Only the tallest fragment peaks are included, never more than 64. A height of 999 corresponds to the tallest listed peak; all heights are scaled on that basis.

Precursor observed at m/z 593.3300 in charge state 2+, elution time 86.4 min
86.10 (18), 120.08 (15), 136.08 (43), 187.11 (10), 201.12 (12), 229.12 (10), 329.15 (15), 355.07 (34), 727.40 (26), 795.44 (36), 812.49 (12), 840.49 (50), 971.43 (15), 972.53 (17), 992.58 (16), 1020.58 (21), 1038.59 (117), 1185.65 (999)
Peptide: GRFQRVLYF
Probability: 90%
Chemical formula: C57H84N16O12
Calculated monoisotopic mass: 1184.6455 Da
Mass error: -0.0 ppm
Share of listed intensity explained: 83%
Bond coverage: 3 of 8
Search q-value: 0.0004
Source protein: Solute carrier family 22 member 16 (SLC22A16, Q86VW1)
Residues: 17-25
Neutral mass: 1184.645 Da
Order not shown by the fragments: G1-R2, F3-L7
Assigned peaks: y2 329.15, y7 972.53, b8 1020.58, b6-17 727.40, b7-17 840.49, a8 992.58, p 1185.65, imm(L/I) 86.10, imm(F) 120.08, imm(Y) 136.08

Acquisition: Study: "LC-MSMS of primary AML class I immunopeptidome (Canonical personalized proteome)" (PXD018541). Sample origin: Homo sapiens. Sample details: material: xenograft tumor from NSG mouse; clinical group: acute myeloid leukemia; extract: MHC class I peptides. The peptides went into the measurement without being digested by a protease. For these measurements the instrument was Q Exactive HF.